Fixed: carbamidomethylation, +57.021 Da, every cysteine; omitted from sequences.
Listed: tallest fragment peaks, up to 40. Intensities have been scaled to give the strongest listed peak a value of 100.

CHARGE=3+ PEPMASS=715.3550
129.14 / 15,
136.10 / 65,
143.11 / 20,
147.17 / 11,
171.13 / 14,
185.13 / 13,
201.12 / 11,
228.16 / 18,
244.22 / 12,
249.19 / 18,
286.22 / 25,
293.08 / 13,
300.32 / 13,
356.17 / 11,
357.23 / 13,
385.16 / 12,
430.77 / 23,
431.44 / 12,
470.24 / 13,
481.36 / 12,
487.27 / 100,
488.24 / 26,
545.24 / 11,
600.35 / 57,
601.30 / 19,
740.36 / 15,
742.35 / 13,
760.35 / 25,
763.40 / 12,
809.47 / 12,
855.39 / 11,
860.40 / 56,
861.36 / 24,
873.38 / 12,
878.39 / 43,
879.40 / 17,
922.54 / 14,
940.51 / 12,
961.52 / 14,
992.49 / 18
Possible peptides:
#1 M(+15.99)TLDTLSIYETPSMGLLDK, 0.90
Chemical formula: C93H154N20O33S2
Monoisotopic mass: 2143.0429 Da
Error: +0.1 ppm
Intensity explained: 38%
Bond coverage: 6 of 18
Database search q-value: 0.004
Protein's organism: Mus musculus
Observed mass: 2143.043 Da
Order taken from the database: M1-T2, L3-E10, S13-M14, G15-D18
Annotated peaks:
y1 +K	147.17
y5	545.24
y7 +SM	763.40
y8 +P	860.40
y8++	430.77
y9 +T	961.52
y9++	481.36
b2 +M(+15.99)T	249.19
y1-H2O	129.14
y3-H2O	357.23
y4-H2O	470.24
b7-H2O	760.35
b8-H2O	873.38
Y immonium	136.10
y8 isotope	861.36

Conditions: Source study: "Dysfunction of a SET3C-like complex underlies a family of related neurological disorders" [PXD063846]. The sample under study is from Mus musculus. Proteins were subjected to digestion with trypsin. Which fragmentation method? HCD. MS2 resolution: low (0.5 m/z tolerance).